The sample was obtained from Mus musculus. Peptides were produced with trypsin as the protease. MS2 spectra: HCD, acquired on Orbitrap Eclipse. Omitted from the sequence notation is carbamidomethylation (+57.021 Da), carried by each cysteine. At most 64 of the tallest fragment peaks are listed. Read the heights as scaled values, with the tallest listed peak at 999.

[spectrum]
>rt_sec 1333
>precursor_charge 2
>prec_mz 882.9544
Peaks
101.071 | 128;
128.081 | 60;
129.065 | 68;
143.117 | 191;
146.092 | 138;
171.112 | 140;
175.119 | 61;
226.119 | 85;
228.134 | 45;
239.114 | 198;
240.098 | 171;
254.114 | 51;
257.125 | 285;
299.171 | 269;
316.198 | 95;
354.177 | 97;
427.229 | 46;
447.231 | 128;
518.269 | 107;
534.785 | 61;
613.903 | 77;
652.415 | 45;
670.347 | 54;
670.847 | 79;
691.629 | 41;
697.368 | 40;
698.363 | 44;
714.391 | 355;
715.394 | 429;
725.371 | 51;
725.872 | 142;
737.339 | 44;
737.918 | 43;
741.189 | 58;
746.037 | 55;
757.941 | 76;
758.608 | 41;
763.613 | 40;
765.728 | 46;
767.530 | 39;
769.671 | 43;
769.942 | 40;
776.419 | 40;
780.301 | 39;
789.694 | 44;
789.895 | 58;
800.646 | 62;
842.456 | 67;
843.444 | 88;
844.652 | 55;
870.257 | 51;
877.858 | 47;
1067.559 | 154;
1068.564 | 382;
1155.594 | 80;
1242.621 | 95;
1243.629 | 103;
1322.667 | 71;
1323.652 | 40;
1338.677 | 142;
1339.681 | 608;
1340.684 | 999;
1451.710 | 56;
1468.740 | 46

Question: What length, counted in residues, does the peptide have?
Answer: The peptide has 17 residues.

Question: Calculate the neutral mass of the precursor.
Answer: Neutral mass = 2 × (m/z − 1.00728) = 1763.894 Da.

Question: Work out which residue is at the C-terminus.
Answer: R (arginine).

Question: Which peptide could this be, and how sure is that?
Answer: AVQQPSSPQQPVAGSQR
Confidence: very high

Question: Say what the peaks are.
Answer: 101.07 (imm. Q); 143.12 (a2); 171.11 (b2); 175.12 (y1); 228.13 (VAG internal); 299.17 (b3); 354.18 (QQP internal); 427.23 (b4); 447.23 (y4); 518.27 (y5); 697.37 (y7-NH3); 714.39 (y7); 842.46 (y8); 1067.56 (y10); 1338.68 (y13)

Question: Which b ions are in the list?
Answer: b2, b3 and b4.

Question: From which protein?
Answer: Mitogen-activated protein kinase kinase kinase 1 (Map3k1, P53349), residues 512 to 528.